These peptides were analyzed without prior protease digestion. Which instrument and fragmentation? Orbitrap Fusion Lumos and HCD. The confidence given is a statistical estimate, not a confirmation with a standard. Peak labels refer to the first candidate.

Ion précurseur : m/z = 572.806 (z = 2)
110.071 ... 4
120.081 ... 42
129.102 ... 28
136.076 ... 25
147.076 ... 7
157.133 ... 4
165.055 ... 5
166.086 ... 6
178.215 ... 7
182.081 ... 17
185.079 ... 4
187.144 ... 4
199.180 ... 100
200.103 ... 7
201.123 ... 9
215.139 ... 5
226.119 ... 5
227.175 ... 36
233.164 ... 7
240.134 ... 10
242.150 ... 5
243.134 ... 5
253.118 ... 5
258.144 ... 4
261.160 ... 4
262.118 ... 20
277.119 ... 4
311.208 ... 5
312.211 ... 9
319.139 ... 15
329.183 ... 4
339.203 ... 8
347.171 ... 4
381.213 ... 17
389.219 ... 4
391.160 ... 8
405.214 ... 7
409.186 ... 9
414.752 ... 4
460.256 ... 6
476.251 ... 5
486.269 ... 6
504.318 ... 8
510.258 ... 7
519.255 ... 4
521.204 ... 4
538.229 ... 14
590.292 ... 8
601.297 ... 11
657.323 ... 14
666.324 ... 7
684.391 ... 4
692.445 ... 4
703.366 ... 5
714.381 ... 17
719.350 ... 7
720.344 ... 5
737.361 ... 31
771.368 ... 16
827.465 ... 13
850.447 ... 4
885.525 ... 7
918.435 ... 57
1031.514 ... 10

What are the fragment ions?
mz,ion
120.081,immonium F
136.076,immonium Y
182.081,y1
199.180,a2
227.175,b2
233.164,IF-28 internal
240.134,EK-18 internal
253.118,y2
258.144,EK internal
261.160,IF internal
262.118,FN internal
277.119,FE internal
329.183,EKA internal
381.213,y3
391.160,NFE internal
405.214,FEK internal
409.186,FNF internal
476.251,FEKA internal
510.258,y4
519.255,NFEK internal
538.229,FNFE internal
657.323,y5
771.368,y6
918.435,y7
1031.514,y8

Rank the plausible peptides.
IIFNFEKAY
How sure: firm

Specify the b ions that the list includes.
b2.